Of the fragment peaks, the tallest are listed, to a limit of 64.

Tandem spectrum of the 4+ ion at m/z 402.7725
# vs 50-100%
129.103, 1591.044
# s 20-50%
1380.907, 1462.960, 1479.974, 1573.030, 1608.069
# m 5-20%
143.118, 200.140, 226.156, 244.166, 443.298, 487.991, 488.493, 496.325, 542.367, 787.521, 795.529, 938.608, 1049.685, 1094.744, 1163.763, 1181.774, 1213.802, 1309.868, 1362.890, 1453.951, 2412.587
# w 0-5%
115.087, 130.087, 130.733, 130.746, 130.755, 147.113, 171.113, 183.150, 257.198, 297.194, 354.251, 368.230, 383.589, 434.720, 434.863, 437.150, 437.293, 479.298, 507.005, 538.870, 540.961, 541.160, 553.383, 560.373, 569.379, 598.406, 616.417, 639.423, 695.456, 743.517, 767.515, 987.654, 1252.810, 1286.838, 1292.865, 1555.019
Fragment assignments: 147.113: y1 +K | 244.166: y2 +P | 443.298: y4 +AK | 542.367: y5 +V | 1094.744: y10 | 1181.774: y11 +S | 1309.868: y12 +K | 437.293: y12^3 | 1380.907: y13 +A | 1479.974: y14 +V | 938.608: b9 | 487.991: b14^3 | 129.103: y1-18 | 130.087: y1-17 | 226.156: y2-18 | 354.251: y3-18 | 1163.763: y11-18 | 1362.890: y13-18 | 1462.960: y14-17 | 496.325: b5-18 | 297.194: b6-18^2 | 1049.685: b10-17 | 1608.069: prec | 553.383: PKKAK internal
Peptide call: KVAKSPKKAKVAKPK, high
Mods: none | Formula: C74H138N22O17 | Cleavages seen: 10 of 14 | From protein: Histone H1.2 (H1-2, P16403) | Position in protein: 169-183 | Species: Homo sapiens | Neutral mass: 1607.061 Da

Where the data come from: Source species: Homo sapiens. Experimental condition: material: lung tumor tissue; clinical group: non-small cell lung carcinoma; extract: MHC class I immunoprecipitation (W6/32), eluted peptides. The workflow contained no protease digestion step. Run on orbitrap.